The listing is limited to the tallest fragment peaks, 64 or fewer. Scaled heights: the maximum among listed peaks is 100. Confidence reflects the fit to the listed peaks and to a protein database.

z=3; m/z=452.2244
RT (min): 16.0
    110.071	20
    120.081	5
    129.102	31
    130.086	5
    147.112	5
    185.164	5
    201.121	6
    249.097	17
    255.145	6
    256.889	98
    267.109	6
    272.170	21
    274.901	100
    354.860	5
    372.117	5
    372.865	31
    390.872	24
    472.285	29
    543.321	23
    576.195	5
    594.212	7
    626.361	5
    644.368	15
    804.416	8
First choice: EHEESVTATVPR
Confidence: probable, 90%
Not ruled out: none found
Elemental formula: C56H91N17O22 | Precursor error: -0.8 ppm | Explained intensity: 31% | Backbone bonds with an ion: 5 of 11 | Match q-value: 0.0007 | Neutral mass: 1353.651 Da | Order not shown by the fragments: E1-H2, E3-V6, T9-V10, P11-R12
Annotation: 110.071 = imm H; 249.097 = b2-H2O+; 255.145 = y2-NH3+; 267.109 = b2+; 272.170 = y2+; 472.285 = y4+; 543.321 = y5+; 594.212 = b5-H2O+; 626.361 = y6-H2O+; 644.368 = y6+

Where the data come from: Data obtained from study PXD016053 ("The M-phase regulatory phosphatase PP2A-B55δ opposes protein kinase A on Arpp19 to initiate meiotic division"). Organism of origin: Xenopus laevis. Proteolytic enzyme: trypsin. For these measurements the instrument was Q Exactive Plus.